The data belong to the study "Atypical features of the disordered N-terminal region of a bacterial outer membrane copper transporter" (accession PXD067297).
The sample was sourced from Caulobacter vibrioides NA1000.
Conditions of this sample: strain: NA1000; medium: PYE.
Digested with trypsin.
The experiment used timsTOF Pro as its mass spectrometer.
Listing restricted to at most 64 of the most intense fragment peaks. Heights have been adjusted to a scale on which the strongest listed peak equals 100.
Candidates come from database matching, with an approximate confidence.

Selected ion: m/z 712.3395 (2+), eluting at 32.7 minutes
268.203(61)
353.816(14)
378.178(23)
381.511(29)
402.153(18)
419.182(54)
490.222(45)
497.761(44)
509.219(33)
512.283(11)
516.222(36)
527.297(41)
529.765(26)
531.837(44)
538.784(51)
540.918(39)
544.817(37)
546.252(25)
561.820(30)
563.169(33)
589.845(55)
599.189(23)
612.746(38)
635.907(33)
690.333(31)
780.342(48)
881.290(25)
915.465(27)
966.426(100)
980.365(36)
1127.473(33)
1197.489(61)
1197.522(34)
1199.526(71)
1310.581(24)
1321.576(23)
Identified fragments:
- 378.18: y3 +C(+57.02)AK
- 509.22: y4 +M
- 780.34: y7 +AAE
- 966.43: y9 +SV
- 1197.52: y11 +AC(+57.02)
- 1310.58: y12 +I
- 915.47: b9
Leading candidate: LIAC(+57.02)SVAAEMC(+57.02)AK
Posterior probability: 99%
Mods: carbamidomethylation on C4 and carbamidomethylation on C11; Theoretical neutral mass: 1422.6669 Da; Protein's organism: Caulobacter vibrioides; Precursor neutral mass: 1422.664 Da